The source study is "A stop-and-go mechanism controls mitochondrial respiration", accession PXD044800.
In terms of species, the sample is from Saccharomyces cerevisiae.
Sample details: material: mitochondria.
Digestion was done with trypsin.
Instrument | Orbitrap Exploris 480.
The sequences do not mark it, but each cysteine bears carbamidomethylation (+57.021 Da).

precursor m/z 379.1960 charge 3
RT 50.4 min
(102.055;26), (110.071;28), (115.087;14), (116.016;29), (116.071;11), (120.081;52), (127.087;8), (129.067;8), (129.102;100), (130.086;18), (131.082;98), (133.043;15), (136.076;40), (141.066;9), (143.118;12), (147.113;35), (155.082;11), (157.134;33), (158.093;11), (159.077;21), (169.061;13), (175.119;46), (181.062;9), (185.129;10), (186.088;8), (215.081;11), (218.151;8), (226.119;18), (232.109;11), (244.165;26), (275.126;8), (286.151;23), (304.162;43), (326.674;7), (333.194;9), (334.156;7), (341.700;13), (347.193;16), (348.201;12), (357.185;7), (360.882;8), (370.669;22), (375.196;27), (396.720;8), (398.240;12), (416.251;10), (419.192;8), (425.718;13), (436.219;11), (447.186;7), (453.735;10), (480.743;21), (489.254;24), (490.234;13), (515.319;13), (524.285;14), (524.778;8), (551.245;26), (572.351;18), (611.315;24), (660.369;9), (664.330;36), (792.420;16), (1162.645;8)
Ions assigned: 147.11 -> y1+; 218.15 -> y2+; 436.22 -> y3+; 551.25 -> y4+; 664.33 -> y5+; 792.42 -> y6+; 396.72 -> y6++; 453.74 -> y7++; 489.25 -> y8++; 524.78 -> y9++; 159.08 -> b2+; 129.10 -> y1-H2O+; 130.09 -> y1-NH3+; 419.19 -> y3-NH3+; 480.74 -> y8-NH3++; 141.07 -> b2-H2O+; 131.08 -> a2+; 447.19 -> internal-LDW(diox)
What it could be:
  SAANKLDW(diox)AK (90%)
Theoretical neutral mass: 1134.5669 Da
Mass error: -0.7 ppm
Bond coverage: 9 of 9
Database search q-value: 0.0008
Protein: ATP synthase subunit d, mitochondrial (ATP7, P30902)
Measured neutral mass: 1134.566 Da
Stretches of unproven order: none